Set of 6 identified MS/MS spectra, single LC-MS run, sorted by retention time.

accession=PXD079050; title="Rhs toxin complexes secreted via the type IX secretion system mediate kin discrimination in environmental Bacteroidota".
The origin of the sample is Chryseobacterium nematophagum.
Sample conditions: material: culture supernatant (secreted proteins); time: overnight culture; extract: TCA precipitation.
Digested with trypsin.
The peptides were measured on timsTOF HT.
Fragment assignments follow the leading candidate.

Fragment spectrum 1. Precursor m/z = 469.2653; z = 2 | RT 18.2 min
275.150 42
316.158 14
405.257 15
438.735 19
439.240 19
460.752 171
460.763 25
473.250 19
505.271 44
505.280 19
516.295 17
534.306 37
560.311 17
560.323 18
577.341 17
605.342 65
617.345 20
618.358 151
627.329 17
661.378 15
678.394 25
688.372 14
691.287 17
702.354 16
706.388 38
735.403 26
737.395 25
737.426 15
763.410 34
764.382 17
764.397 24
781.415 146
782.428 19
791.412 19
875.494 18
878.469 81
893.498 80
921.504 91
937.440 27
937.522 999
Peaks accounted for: y3-NH3+ (316.158), a3+ (405.257), prec-NH3++ (460.752), y5+ (505.271), b4-H2O+ (516.295), b4+ (534.306), b5+ (605.342), y6+ (618.358), a6+ (678.394), b6-H2O+ (688.372), b6+ (706.388), b7+ (763.410), y7-NH3+ (764.397), y7+ (781.415), prec+ (937.522)
Rank 1: RYLTATGR (99%)

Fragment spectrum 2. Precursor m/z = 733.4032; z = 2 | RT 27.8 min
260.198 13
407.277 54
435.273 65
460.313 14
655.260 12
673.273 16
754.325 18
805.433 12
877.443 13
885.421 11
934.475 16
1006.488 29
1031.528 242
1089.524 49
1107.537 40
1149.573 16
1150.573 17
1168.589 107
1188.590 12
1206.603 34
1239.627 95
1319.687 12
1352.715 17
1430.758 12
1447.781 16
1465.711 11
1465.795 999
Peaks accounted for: y2+ (260.198), a4+ (407.277), b4+ (435.273), y4+ (460.313), int PESEET (673.273), y7+ (805.433), b8+ (877.443), y8+ (934.475), b9+ (1006.488), y9+ (1031.528), b10-H2O+ (1089.524), b10+ (1107.537), y10-H2O+ (1150.573), y10+ (1168.589), b11-H2O+ (1188.590), b11+ (1206.603), y11+ (1239.627), b12+ (1319.687), y12+ (1352.715), prec+ (1465.795)
Rank 1: LIAHPESEETVLK (99%)

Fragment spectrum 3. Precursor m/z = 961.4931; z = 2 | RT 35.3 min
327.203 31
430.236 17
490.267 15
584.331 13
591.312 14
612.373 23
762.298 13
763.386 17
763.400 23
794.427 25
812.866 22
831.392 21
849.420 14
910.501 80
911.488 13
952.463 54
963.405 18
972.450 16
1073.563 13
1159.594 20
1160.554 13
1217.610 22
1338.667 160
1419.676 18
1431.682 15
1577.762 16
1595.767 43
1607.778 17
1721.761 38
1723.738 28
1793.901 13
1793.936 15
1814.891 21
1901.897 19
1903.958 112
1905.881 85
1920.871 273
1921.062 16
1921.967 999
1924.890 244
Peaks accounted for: b3+ (327.203), b4+ (490.267), b5+ (591.312), y6+ (612.373), b8-H2O+ (831.392), b8+ (849.420), y9+ (910.501), y10+ (1073.563), y12+ (1217.610), y15-H2O+ (1577.762), y15+ (1595.767), b15+ (1607.778), prec+ (1921.967)
Rank 1: NLVYTNGSYPSNPSIAPK (90%)

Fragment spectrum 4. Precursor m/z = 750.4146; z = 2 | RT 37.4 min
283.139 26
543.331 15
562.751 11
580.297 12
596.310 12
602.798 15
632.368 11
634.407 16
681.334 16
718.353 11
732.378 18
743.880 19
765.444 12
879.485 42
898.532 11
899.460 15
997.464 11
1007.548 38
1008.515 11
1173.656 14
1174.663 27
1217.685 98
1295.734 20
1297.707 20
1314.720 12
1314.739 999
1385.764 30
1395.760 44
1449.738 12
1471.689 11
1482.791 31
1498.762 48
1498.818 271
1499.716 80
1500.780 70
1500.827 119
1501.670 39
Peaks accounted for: b3+ (283.139), y5+ (634.407), b7-NH3+ (718.353), y6+ (765.444), y7+ (879.485), y8+ (1007.548), y10+ (1217.685), y11-NH3+ (1297.707), y11+ (1314.739), y12+ (1385.764)
Rank 1: NAPPIQNMAFLKR (99%)

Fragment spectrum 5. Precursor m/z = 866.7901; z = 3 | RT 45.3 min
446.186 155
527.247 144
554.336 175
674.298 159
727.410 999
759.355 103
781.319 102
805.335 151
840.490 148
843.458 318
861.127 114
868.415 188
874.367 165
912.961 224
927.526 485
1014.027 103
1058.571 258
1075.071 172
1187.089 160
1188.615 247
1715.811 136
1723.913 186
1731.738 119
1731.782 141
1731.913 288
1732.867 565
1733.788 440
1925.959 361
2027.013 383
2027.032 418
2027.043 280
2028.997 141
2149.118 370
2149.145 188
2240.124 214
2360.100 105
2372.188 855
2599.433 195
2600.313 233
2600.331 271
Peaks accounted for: b5-H2O+ (554.336), y13++ (727.410), y7+ (843.458), prec-NH3+++ (861.127), y16++ (912.961), y17+ (1925.959), y18+ (2027.013), y21+ (2372.188)
Rank 1: IIMTLTTPNC[Carbamidomethyl]PVAETLPQEVKDK (90%)

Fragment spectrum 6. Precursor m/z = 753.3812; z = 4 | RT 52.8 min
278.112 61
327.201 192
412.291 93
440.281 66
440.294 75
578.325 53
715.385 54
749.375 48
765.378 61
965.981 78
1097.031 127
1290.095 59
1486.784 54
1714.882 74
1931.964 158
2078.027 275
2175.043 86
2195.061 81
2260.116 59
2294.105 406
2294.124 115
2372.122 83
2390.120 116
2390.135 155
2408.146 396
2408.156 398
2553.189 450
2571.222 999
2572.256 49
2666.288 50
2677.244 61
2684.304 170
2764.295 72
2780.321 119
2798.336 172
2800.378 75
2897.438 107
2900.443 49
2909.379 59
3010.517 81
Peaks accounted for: int YN (278.112), b3+ (327.201), a4+ (412.291), b4+ (440.281), y5+ (578.325), y6+ (715.385), y20+++ (765.378), y17++ (965.981), y19++ (1097.031), y13+ (1486.784), y15+ (1714.882), y18+ (2078.027), y19-H2O+ (2175.043), y20+ (2294.105), y21-H2O+ (2390.135), y21+ (2408.146), y22-H2O+ (2553.189), y22+ (2571.222), y23-H2O+ (2666.288), y23+ (2684.304), y24-H2O+ (2780.321), y24+ (2798.336), y25+ (2897.438)
Rank 1: LVNIYNTDFSEIDRVTTENAHNIFGK (99%)